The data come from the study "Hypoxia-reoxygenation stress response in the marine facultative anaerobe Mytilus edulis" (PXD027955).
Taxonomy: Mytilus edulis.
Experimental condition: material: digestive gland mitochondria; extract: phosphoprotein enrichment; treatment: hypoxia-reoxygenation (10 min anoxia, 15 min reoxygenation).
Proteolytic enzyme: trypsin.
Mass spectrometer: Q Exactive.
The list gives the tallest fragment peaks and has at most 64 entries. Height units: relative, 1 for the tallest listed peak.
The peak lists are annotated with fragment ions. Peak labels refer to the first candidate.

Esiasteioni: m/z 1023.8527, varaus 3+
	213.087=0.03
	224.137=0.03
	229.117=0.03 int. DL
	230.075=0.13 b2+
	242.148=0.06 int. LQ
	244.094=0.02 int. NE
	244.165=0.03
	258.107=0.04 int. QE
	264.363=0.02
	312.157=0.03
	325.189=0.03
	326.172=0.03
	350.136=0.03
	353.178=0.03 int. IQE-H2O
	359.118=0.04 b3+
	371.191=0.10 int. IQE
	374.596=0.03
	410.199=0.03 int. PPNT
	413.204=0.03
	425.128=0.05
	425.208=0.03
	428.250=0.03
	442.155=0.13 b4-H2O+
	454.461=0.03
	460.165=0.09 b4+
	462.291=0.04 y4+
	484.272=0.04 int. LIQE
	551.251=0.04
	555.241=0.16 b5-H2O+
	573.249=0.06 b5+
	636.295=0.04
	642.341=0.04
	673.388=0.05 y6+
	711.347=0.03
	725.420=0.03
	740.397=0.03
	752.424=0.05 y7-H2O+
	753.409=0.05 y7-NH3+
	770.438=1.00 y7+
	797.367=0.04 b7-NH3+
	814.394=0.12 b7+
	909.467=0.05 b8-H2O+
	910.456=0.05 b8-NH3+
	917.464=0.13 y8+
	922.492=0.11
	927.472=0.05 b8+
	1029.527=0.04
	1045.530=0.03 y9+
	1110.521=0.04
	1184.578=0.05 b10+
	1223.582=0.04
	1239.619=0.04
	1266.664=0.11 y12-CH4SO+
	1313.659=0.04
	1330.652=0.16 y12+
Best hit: DNETLQLIQEIQNSIGDLQM(+15.99)PPNTTLK, 99%
Modifications: oxidation on M20 | Chemical formula: C130H217N35O48S | Calculated monoisotopic mass: 3068.5336 Da | Share of listed intensity explained: 75% | Cleavages seen: 13 of 26 | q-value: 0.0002 | From protein: VAV (MEDL_67046, A0A8S3VDH0) | Organism: Mytilus edulis